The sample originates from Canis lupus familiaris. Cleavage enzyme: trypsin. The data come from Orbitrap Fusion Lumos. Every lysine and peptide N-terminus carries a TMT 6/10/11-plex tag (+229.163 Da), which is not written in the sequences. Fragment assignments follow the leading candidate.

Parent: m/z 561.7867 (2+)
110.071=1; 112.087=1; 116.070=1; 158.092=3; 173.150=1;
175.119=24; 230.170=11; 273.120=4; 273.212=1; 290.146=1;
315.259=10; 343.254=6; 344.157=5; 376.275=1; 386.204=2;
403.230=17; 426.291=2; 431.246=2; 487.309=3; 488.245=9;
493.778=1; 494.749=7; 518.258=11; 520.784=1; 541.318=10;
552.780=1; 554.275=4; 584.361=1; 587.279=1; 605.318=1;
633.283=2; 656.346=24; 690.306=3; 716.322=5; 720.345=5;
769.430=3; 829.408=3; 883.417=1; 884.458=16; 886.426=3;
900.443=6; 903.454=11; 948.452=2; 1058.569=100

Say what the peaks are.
{"175.12": "y1", "290.15": "y2", "403.23": "y3", "518.26": "y4", "633.28": "y5", "343.25": "b1", "605.32": "b3", "720.35": "b4", "948.45": "b6", "158.09": "y1-17", "273.12": "y2-17", "386.20": "y3-17", "716.32": "y6-64", "426.29": "b2-64", "541.32": "b3-64", "656.35": "b4-64", "769.43": "b5-64", "884.46": "b6-64", "315.26": "a1", "552.78": "parent-18^2", "112.09": "Imm-R-17", "230.17": "tag ion"}

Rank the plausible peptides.
IM[Oxidation]DDLDR
Confidence: very likely, 90%
Competing matches: LM[Oxidation]DDLDR [long shot, 10%]
The I/L forms fit the peaks equally well.

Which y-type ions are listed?
y1, y2, y3, y4 and y5.